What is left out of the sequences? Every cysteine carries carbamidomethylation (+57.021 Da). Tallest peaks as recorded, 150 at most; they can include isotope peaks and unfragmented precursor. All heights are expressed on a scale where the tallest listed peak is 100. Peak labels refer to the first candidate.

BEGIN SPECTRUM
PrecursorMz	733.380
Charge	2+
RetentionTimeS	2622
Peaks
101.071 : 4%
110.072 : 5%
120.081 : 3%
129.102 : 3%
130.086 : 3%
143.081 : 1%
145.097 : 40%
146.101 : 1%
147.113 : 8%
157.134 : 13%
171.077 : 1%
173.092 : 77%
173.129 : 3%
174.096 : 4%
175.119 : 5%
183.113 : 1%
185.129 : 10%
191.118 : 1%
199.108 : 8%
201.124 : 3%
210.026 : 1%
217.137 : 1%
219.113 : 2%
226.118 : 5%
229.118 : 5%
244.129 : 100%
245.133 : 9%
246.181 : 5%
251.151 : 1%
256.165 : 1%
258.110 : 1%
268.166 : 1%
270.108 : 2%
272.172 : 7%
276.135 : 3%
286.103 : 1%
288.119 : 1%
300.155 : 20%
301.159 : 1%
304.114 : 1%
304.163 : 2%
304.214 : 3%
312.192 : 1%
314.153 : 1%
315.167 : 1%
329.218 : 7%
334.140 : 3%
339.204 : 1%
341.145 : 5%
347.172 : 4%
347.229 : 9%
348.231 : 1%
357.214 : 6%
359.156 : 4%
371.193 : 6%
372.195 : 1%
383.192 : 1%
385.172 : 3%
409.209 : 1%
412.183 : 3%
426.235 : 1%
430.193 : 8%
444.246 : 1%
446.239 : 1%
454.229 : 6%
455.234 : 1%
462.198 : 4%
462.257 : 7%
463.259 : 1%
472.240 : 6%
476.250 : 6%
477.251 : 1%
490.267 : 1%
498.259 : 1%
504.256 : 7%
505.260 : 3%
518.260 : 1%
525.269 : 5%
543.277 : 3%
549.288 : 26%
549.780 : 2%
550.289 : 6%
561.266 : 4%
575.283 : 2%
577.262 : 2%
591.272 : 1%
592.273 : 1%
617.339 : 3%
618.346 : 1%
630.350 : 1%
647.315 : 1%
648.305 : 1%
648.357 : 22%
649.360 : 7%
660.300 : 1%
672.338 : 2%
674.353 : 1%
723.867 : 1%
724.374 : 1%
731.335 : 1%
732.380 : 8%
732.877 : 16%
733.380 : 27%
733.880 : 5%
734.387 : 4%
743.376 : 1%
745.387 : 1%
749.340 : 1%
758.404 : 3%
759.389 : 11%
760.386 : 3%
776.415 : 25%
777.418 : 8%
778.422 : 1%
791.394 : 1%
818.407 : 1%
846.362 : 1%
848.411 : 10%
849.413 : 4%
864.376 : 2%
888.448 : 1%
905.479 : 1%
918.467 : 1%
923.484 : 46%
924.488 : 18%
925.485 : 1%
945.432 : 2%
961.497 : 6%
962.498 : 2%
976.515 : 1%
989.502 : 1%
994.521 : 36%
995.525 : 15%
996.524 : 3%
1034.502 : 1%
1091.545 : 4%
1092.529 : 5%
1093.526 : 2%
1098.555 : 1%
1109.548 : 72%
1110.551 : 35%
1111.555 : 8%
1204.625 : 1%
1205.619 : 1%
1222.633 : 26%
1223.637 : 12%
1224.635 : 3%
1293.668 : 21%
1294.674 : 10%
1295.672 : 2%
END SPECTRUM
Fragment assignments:
  147.113 y1
  246.181 y2
  347.229 y3
  462.257 y4
  549.288 y5
  648.357 y6
  776.415 y7
  923.484 y8
  994.521 y9
  1109.548 y10
  1222.633 y11
  1293.668 y12
  173.092 b2
  244.129 b3
  357.214 b4
  472.240 b5
  543.277 b6
  818.407 b8
  129.102 y1-18
  130.086 y1-17
  329.218 y3-18
  444.246 y4-18
  630.350 y6-18
  758.404 y7-18
  759.389 y7-17
  905.479 y8-18
  976.515 y9-18
  1091.545 y10-18
  1092.529 y10-17
  1204.625 y11-18
  226.118 b3-18
  339.204 b4-18
  454.229 b5-18
  525.269 b6-18
  672.338 b7-18
  145.097 a2
  724.374 prec-18^2+
  733.380 prec^2+
  143.081 int(AA)
  157.134 int(AL-28)
  173.129 int(TV-28)
  183.113 int(TV-18)
  185.129 int(AL)
  191.118 int(AF-28)
  201.124 int(TV)
  219.113 int(AF)
  229.118 int(LD)
  256.165 int(AAL)
  276.135 int(FQ)
  286.103 int(SDT-18)
  300.155 int(ALD)
  304.114 int(SDT)
  315.167 int(QVS)
  334.140 int(DAF)
  347.172 int(AFQ)
  371.193 int(AALD)
  430.193 int(QVSD)
  446.239 int(AFQV)
  462.198 int(DAFQ)
  101.071 immonium Q
  120.081 immonium F
  146.101 a2 iso1
  174.096 b2 iso1
  245.133 b3 iso1
  301.159 int(ALD) iso1
  348.231 y3 iso1
  372.195 int(AALD) iso1
  455.234 b5-18 iso1
  463.259 y4 iso1
  550.289 y5 iso1
  649.360 y6 iso1
  733.880 prec^2+ iso1
  734.387 prec^2+ iso2
  760.386 y7-17 iso1
  777.418 y7 iso1
  778.422 y7 iso2
  924.488 y8 iso1
  925.485 y8 iso2
  995.525 y9 iso1
  996.524 y9 iso2
  1093.526 y10-17 iso1
  1110.551 y10 iso1
  1111.555 y10 iso2
  1205.619 y11-18 iso1
  1223.637 y11 iso1
  1224.635 y11 iso2
  1294.674 y12 iso1
  1295.672 y12 iso2
Assignment: TAALDAFQVSDTVK
Est. probability: 99%
Modifications: none; Chemical formula: C64H104N16O23; Theoretical neutral mass: 1464.7460 Da; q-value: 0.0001; Protein's organism: Synechocystis sp.; Order not shown by the fragments: T1-A2

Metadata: Species of origin: Synechocystis sp. PCC 6803 substr. GT-I. Proteolytic enzyme: trypsin. Fragment spectra were generated by HCD and measured on Q Exactive HF.